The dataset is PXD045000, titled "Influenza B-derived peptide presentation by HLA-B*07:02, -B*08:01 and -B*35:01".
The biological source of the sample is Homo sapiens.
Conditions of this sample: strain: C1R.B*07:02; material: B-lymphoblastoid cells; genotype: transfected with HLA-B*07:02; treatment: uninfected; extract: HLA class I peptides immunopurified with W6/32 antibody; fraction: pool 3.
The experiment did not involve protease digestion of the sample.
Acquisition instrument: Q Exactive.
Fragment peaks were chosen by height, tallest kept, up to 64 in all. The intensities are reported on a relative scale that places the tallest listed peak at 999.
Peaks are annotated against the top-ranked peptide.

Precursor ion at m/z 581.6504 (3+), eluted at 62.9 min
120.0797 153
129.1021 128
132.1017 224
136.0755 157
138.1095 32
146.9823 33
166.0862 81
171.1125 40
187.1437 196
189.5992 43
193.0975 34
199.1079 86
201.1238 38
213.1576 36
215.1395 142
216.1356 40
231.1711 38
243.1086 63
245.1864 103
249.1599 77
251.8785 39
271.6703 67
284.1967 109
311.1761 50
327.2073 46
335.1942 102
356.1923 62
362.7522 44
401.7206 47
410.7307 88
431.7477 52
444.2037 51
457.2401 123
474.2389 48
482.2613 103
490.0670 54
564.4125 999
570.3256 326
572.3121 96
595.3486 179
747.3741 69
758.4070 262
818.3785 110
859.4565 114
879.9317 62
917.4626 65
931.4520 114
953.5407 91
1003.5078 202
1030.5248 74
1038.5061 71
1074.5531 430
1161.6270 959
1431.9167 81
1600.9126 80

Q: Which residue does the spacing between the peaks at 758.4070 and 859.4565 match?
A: The gap equals 101.0495 and corresponds to threonine (T), which has a residue mass of 101.0477.

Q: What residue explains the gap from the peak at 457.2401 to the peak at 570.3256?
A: Gap: 113.0855 | Match: leucine or isoleucine (L/I) | Residue mass: 113.0841

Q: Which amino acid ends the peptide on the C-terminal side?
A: Residue: lysine (K).

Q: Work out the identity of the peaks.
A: y3 +STK (335.1942); y4 +F (482.2613); y5 +L (595.3486); y6 +Y (758.4070); y7 +T (859.4565); y9 +GS (1003.5078); y10 +A (1074.5531); b2 +TI (215.1395); b4 +QN (457.2401); b5 +I (570.3256); y1-H2O (129.1021); a2 (187.1437); IVA internal (284.1967); IQN internal (356.1923); imm(F) (120.0797); imm(Y) (136.0755)

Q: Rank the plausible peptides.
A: TIQNIVAGSTYLFSTK, confident

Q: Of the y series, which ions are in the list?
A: y3, y4, y5, y6, y7, y9 and y10.

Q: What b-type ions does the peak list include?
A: b2, b4 and b5.